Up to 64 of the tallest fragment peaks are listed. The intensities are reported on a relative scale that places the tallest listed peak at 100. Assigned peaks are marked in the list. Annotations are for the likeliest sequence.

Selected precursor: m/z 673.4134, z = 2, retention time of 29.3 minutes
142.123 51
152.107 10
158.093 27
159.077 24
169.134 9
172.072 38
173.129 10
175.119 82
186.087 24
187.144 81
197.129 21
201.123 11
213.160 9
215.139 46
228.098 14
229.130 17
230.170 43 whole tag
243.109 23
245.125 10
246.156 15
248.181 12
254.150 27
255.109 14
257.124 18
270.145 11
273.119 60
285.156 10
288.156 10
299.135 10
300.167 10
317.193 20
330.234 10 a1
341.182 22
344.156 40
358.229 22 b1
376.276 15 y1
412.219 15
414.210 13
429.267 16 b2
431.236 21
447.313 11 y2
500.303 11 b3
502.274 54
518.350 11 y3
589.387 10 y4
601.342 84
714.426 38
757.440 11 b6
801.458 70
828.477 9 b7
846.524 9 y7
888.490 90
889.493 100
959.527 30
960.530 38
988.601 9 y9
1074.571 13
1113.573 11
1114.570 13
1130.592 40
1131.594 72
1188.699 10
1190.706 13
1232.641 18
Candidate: [+229.1629]-QAASGLAAAK[+229.1629]
Certainty: fairly confident
Modifications: a TMT 6/10/11-plex tag on the N-terminus and a TMT 6/10/11-plex tag on K10; Elemental formula: C53[13C]8H106N14[15N]2O17; Calculated monoisotopic mass: 1344.8131 Da; Matched intensity: 11%; Bonds covered: 7 of 9; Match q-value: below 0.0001

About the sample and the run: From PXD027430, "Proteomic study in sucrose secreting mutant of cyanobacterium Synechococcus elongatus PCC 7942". Material from Synechococcus elongatus PCC 7942 = FACHB-805 was analysed. The sample: strain: PCC 7942. The enzyme used for digestion was trypsin. The data come from Q Exactive HF.